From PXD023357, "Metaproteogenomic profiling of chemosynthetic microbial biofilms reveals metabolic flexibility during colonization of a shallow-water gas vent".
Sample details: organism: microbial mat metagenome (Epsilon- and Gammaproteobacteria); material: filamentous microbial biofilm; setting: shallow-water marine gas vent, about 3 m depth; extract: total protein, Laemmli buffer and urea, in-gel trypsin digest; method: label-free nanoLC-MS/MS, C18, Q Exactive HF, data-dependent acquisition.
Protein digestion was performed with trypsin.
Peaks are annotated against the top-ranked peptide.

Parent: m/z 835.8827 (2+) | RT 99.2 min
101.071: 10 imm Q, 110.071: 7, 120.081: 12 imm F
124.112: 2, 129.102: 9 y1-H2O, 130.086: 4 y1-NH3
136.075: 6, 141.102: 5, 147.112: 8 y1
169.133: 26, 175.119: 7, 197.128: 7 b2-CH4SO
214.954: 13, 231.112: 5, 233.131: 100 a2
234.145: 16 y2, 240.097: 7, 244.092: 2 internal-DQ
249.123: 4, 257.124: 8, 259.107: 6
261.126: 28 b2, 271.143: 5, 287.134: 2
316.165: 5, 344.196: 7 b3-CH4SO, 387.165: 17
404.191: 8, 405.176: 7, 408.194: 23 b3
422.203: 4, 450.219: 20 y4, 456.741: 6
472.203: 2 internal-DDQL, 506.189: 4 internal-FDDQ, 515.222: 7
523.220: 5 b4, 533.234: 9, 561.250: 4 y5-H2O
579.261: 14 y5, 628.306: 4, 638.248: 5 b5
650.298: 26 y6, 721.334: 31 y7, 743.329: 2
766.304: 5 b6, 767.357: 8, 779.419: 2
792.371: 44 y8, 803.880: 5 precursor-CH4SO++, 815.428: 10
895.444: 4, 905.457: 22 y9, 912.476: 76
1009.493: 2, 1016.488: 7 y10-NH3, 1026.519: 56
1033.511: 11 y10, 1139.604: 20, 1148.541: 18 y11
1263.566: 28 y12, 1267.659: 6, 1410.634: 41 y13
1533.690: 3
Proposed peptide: M(ox)IFDDQLAAAESESK
Reliability: confident
Formula: C70H111N17O28S | Calculated mass: 1669.7505 Da | Mass error: +0.2 ppm | Cleavages seen: 12 of 14 | Precursor neutral mass: 1669.751 Da | Order not fixed by the main ion series: M1-I2, S12-E13